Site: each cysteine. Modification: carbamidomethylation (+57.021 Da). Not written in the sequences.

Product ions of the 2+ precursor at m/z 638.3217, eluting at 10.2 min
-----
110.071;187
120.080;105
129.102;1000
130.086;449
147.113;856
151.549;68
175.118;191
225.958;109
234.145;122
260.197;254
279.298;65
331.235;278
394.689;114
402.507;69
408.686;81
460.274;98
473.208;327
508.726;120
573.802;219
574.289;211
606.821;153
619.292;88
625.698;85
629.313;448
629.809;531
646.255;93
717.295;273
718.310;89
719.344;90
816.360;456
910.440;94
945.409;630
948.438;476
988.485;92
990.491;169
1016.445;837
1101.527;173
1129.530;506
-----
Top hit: ERCEAAVEALK, probability 99%
Chemical formula: C52H90N16O19S
Monoisotopic mass: 1274.6289 Da
Explained intensity: 76%
Observed mass: 1274.629 Da
Order not shown by the fragments: C3-A5
Fragment annotation:
- y1-H2O, 129.102
- y1, 147.113
- b9, 1016.445
- b8, 945.409
- precursor-NH3 2+, 629.809
- b10, 1129.530
- b7, 816.360
- y1-NH3, 130.086
- precursor-H2O 2+, 629.313
- b8 2+, 473.208
- y3, 331.235
- b6, 717.295
- y2, 260.197
- y10 2+, 573.802
- a10, 1101.527
- y9, 990.491
- b9 2+, 508.726
- y4, 460.274
- b5, 646.255
- b7 2+, 408.686

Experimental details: Organism: Scophthalmus maximus. Sample details: material: liver lipid droplets; time: 48 hours post-injection; treatment: PBS injection (control). Proteolytic enzyme: trypsin. Instrument: Q Exactive HF (fragmentation by HCD).